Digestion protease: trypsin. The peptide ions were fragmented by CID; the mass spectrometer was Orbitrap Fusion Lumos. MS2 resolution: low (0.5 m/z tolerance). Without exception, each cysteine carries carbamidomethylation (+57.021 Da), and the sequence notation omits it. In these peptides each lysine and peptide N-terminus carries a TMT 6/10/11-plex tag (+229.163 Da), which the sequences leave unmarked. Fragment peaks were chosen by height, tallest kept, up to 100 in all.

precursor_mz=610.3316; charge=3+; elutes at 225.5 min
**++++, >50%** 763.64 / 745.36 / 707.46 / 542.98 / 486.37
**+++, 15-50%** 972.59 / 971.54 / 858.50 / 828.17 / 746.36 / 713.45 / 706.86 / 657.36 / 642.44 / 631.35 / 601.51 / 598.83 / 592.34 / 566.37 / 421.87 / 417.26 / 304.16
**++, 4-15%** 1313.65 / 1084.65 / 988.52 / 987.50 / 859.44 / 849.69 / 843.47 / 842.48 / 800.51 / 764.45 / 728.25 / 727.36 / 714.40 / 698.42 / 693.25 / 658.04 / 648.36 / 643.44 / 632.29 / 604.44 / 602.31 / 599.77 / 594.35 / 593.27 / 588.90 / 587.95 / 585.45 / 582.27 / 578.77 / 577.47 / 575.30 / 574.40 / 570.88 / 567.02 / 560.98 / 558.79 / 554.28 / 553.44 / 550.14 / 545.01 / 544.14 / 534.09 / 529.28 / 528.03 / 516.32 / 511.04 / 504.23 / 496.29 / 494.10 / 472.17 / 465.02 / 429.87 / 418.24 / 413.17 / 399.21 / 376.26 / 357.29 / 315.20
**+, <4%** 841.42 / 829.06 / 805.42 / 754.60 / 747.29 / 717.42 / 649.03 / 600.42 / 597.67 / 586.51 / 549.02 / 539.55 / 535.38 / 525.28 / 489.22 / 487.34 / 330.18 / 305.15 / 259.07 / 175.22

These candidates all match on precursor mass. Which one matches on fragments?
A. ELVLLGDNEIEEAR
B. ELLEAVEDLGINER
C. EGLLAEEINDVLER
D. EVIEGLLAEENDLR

Option: C; peptide: EGLLAEEINDVLER. b and y ions matched in the spectrum: 6 for A, 7 for B, 21 for C and 3 for D.

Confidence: almost certain, 99%
Annotated peaks: 175.22 y1, 304.16 y2, 417.26 y3, 516.32 y4, 631.35 y5, 745.36 y6, 858.50 y7, 429.87 y7^2+, 987.50 y8, 558.79 y9^2+, 594.35 y10^2+, 707.46 y12^2+, 529.28 b3, 642.44 b4, 713.45 b5, 357.29 b5^2+, 842.48 b6, 971.54 b7, 486.37 b7^2+, 1084.65 b8, 542.98 b8^2+, 1313.65 b10, 657.36 b10^2+, 706.86 b11^2+, 763.64 b12^2+, 828.17 b13^2+, 841.42 y7-NH3, 534.09 b8-H2O^2+, 648.36 b10-H2O^2+, 418.24 y3 iso1, 632.29 y5 iso1, 643.44 b4 iso1, 714.40 b5 iso1, 746.36 y6 iso1, 843.47 b6 iso1, 859.44 y7 iso1, 972.59 b7 iso1, 988.52 y8 iso1